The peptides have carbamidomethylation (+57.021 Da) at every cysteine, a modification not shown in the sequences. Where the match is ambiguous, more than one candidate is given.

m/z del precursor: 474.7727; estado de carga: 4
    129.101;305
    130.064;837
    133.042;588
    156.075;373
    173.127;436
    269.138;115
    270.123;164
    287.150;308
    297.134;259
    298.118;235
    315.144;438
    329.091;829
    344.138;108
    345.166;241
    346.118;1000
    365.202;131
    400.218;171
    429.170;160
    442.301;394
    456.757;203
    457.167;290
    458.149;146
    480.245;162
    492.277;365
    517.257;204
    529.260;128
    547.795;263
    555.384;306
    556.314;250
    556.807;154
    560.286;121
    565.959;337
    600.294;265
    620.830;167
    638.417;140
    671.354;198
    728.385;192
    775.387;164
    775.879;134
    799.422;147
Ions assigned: y1 at 156.075, y3 at 344.138, y5 at 529.260, y6 at 600.294, y7 at 728.385, y8 at 799.422, y8^2 at 400.218, y9^2 at 456.757, y10^2 at 492.277, y11^2 at 556.314, y12^2 at 620.830, y13^2 at 671.354, b4 at 442.301, b5 at 555.384, y11-NH3^2 at 547.795, b6-H2O at 638.417
Leading candidate: KSILLTEQALAKAGKGMH
ID confidence: 99%
Molecular formula: C83H146N24O24S
Monoisotopic mass: 1895.0663 Da
Explained intensity: 32%
Cleavages seen: 12 of 17
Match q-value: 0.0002
Organism: Homo sapiens
Neutral mass: 1895.062 Da

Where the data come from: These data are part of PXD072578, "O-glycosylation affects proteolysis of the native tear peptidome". This sample is of Homo sapiens origin. Sample details: material: tear fluid; extract: endogenous peptides (10 kDa filtrate). Note that the peptides were measured with no protease digestion. Tandem mass spectra were obtained on Orbitrap Eclipse by means of HCD fragmentation.